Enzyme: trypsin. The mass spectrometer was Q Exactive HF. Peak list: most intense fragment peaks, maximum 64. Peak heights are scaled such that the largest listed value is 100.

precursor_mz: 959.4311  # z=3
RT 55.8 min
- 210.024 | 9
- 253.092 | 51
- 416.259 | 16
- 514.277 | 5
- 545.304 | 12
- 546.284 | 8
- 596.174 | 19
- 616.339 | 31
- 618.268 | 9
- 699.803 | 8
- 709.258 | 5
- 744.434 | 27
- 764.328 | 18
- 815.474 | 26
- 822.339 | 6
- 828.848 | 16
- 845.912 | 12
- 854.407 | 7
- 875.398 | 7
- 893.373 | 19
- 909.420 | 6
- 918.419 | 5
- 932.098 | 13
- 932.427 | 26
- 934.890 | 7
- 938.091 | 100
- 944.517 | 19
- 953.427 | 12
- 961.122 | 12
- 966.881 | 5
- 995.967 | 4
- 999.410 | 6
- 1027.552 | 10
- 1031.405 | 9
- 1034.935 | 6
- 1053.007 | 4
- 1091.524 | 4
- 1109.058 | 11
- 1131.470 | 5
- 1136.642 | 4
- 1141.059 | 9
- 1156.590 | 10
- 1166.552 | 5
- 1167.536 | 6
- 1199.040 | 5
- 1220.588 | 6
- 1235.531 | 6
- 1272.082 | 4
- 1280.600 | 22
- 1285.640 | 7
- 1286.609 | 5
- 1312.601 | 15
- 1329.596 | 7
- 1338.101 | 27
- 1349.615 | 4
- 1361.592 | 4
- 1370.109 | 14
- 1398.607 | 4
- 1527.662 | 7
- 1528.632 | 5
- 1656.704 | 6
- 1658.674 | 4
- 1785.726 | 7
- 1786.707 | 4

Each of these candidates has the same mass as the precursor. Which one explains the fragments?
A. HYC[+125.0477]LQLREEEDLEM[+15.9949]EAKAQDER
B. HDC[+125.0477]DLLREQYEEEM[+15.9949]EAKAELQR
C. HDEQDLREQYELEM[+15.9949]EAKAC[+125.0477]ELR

Choice B, HDC[+125.0477]DLLREQYEEEM[+15.9949]EAKAELQR.

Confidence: 0.99
Marked peaks: b2 = 253.092; y3 = 416.259; y9-CH4SO++ = 514.277; y4 = 545.304; y9++ = 546.284; b4 = 596.174; y5 = 616.339; b9++ = 618.268; b10++ = 699.803; b5 = 709.258; y6 = 744.434; b11++ = 764.328; y7 = 815.474; b6 = 822.339; b12++ = 828.848; y20+++ = 875.398; b13++ = 893.373; p-CH4SO+++ = 938.091; y8 = 944.517; p-H2O+++ = 953.427; b14++ = 966.881; y9-CH4SO = 1027.552; b15++ = 1031.405; y18-CH4SO++ = 1109.058; y18++ = 1141.059; y10-CH4SO = 1156.590; y10 = 1220.588; b9 = 1235.531; y20-CH4SO++ = 1280.600; y11-CH4SO = 1285.640; y20++ = 1312.601; y11 = 1349.615; y21-NH3++ = 1361.592; y21++ = 1370.109; b10 = 1398.607; b11 = 1527.662; b12 = 1656.704; b13 = 1785.726